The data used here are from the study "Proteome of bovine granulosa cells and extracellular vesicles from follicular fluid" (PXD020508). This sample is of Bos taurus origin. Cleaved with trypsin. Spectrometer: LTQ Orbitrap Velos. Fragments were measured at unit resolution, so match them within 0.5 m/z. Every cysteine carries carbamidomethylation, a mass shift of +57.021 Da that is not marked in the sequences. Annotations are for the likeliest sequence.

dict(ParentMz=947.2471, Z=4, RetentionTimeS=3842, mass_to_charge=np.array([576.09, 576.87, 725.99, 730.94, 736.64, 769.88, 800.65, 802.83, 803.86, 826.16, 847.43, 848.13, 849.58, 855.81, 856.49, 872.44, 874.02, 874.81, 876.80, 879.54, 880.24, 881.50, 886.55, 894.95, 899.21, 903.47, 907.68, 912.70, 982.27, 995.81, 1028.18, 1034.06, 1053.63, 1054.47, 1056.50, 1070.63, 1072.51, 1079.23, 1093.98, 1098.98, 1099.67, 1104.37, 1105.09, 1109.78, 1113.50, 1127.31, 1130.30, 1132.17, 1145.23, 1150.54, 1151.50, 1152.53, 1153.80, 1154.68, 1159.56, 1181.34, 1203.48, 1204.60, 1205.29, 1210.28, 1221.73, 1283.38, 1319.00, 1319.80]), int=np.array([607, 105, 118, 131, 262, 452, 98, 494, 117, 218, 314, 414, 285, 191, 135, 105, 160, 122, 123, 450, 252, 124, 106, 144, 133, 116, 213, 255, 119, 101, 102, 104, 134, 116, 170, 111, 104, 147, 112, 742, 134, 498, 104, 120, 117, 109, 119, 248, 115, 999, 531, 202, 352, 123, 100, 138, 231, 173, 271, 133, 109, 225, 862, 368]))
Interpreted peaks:
* 855.81 = y7
* 1053.63 = y9 +PT
* 576.09 = y10++ +P
* 1221.73 = y11 +A
* 1104.37 = b21++
* 1153.80 = b22++ +V
* 1203.48 = b23++ +V
* 802.83 = b23+++
* 1283.38 = b24++ +C
* 1319.00 = b25++ +A
* 769.88 = b7 or b22+++
Potential peptides: {"KNNLGELINTLNAAKVPADTEVVCAPPTAYIDFAR": "90%"}
Modifications: only the fixed ones
Precursor error: +3.6 ppm
Cleavages seen: 7 of 34
Organism: Bos taurus
Neutral mass: 3784.959 Da
Order not shown by the fragments: K1-E21, P27-T28, A29-R35